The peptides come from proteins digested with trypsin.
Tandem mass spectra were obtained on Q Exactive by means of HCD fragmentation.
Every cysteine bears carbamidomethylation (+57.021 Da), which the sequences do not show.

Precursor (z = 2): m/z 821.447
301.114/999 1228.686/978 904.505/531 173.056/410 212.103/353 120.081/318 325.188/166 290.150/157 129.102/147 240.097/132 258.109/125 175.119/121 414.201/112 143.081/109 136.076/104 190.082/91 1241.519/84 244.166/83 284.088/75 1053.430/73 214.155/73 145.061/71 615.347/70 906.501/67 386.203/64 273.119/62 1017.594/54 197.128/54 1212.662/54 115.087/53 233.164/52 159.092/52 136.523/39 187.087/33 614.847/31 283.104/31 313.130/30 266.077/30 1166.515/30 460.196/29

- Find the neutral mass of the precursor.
  1640.879 Da, from (m/z − 1.00728) × 2.

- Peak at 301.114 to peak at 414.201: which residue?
  The distance between the peaks is 113.087, which fits the residue mass of leucine or isoleucine (L/I), 113.084.

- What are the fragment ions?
  301.114 (b2), 1228.686 (y10), 904.505 (y7), 173.056 (b1), 212.103 (int(PN)), 120.081 (immonium F), 325.188 (int(IPN)), 175.119 (y1), 414.201 (b3), 284.088 (b2-NH3), 145.061 (a1), 386.203 (a3), 273.119 (a2), 1017.594 (y8), 614.847 (y10++), 283.104 (b2-H2O)

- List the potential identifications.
  (carb)-EQIPNIPFQMLLR
Est. probability: 90%

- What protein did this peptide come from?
  Pyruvate carboxylase (NEMVEDRAFT_v1g178585, A7RIZ1), residues 650 to 662 (not unique: other genes encoding it, 1).

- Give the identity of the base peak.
  The peak at m/z 301.114 is b2: the first 2 residues (EQ), charge 1+.